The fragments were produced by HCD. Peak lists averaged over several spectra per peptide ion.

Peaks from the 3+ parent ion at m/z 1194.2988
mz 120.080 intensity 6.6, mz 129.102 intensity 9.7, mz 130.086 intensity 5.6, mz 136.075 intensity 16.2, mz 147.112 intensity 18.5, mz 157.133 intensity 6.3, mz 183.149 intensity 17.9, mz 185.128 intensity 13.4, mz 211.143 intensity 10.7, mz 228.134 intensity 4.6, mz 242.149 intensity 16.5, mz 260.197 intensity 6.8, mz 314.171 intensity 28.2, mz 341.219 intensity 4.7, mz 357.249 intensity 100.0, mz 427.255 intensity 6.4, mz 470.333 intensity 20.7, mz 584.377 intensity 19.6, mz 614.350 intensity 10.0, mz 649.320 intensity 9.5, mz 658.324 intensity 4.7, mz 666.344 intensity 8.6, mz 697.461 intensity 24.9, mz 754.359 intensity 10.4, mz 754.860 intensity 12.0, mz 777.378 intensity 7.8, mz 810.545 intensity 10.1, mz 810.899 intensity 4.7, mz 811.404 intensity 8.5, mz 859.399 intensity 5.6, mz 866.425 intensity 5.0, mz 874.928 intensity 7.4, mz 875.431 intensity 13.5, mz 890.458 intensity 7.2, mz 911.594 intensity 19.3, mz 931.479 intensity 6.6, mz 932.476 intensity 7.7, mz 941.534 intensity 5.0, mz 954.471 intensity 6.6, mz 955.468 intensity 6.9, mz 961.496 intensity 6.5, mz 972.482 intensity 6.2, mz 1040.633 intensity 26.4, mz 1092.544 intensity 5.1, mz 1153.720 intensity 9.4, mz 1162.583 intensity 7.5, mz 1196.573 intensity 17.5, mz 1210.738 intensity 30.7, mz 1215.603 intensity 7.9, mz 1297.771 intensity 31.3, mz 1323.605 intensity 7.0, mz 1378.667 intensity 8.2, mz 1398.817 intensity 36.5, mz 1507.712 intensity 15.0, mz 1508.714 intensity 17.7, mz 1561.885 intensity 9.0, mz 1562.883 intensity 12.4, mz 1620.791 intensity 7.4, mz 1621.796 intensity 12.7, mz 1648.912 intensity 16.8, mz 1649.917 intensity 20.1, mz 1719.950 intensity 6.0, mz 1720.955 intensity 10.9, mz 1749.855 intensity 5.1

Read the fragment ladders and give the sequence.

The precursor ion at m/z 1194.2988 carries charge 3+, so its neutral mass is 3579.875 Da.

y series, C-terminal residue first, counted from water plus a proton (19.018):
y1 147.112: +128.094 = K
y2 260.197: +113.085 = L/I
y3 357.249: +97.052 = P
y4 470.333: +113.084 = L/I
y5 584.377: +114.044 = N
y6 697.461: +113.084 = L/I
y7 810.545: +113.084 = L/I
y8 911.594: +101.049 = T
y9 1040.633: +129.039 = E
y10 1153.720: +113.087 = L/I
y11 1210.738: +57.018 = G
y12 1297.771: +87.033 = S
y13 1398.817: +101.046 = T
y14 1561.885: +163.068 = Y
y15 1648.912: +87.027 = S
y16 1719.950: +71.038 = A
Remaining mass between the last y ion and MH+: 1860.93 = a gap (residues unknown)

Start at 1.007 (a proton) and follow the b series from the N-terminus:
b2 185.128: +184.121 = a gap, perhaps A + L/I
b3 314.171: +129.043 = E
b4 427.255: +113.084 = L/I
b6 658.324: +231.069 = a gap, perhaps C + Q
b8 859.399: +201.075 = a gap, perhaps N + S
b9 972.482: +113.083 = L/I
b11 1215.603: +243.121 = a gap, perhaps D + K, or R + S
b12 1378.667: +163.064 = Y
b13 1507.712: +129.045 = E
b14 1620.791: +113.079 = L/I

Across the two ladders, b 1620.791 to the complement of y 1719.950: 241.15 = a gap, perhaps L/I + Q

Combined: [184.121 Da]EL[231.069 Da][201.075 Da]L[243.121 Da]YEL[241.15 Da]ASYTSGLETLLNLPLK. These steps give only the mass of each gap. L = Leu or Ile.

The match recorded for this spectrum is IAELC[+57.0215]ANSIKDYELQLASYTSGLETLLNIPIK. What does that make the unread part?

The gap of 184.121 is IA, calculated 184.121.
The gap of 231.069 is C[+57.0215]A, calculated 231.068.
The gap of 201.075 is NS, calculated 201.075.
The gap of 243.121 is KD, calculated 243.122.
The gap of 241.15 is QL, calculated 241.143.
The peptide's calculated mass is 3579.875 Da.

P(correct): 99%
Identified fragments:
m/z 129.102: y1-H2O
m/z 130.086: y1-NH3
m/z 136.075: Imm-Y
m/z 147.112: y1
m/z 157.133: a2
m/z 183.149: internal IP-CO
m/z 185.128: b2
m/z 211.143: internal IP
m/z 228.134: internal LN
m/z 242.149: internal LQ
m/z 260.197: y2
m/z 314.171: b3
m/z 341.219: internal LLN
m/z 357.249: y3
m/z 427.255: b4
m/z 470.333: y4
m/z 584.377: y5
m/z 658.324: b6
m/z 697.461: y6
m/z 754.359: b13 2+
m/z 754.860: b13 2+ isotope
m/z 810.545: y7
m/z 810.899: b14 2+
m/z 811.404: b14 2+ isotope
m/z 859.399: b8
m/z 874.928: b15 2+
m/z 875.431: b15 2+ isotope
m/z 911.594: y8
m/z 931.479: b16 2+
m/z 954.471: b9-H2O
m/z 955.468: b9-H2O isotope
m/z 972.482: b9
m/z 1040.633: y9
m/z 1153.720: y10
m/z 1210.738: y11
m/z 1215.603: b11
m/z 1297.771: y12
m/z 1378.667: b12
m/z 1398.817: y13
m/z 1507.712: b13
m/z 1508.714: b13 isotope
m/z 1561.885: y14
m/z 1562.883: y14 isotope
m/z 1620.791: b14
m/z 1621.796: b14 isotope
m/z 1648.912: y15
m/z 1649.917: y15 isotope
m/z 1719.950: y16
m/z 1720.955: y16 isotope